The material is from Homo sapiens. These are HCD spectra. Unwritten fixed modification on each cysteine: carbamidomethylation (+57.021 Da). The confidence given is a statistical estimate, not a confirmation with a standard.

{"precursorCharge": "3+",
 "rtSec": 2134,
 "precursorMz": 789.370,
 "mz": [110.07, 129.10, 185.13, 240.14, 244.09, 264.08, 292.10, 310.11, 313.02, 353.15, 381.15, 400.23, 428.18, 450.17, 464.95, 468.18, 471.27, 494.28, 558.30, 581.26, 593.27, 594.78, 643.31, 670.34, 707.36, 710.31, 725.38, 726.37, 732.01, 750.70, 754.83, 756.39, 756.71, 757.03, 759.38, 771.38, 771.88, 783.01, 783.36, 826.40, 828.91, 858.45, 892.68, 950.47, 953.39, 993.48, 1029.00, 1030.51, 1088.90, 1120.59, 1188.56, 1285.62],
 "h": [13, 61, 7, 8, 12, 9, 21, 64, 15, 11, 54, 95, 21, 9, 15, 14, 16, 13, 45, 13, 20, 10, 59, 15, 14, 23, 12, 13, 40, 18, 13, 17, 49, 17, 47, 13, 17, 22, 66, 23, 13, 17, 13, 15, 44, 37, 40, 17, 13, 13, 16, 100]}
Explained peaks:
  643.31 y_11^2+
  129.10 y_1-H2O
  783.36 parent-H2O^3+
Assignment: [Acetyl]-TVFDNPSMFFEGNKEISAYK, 0.60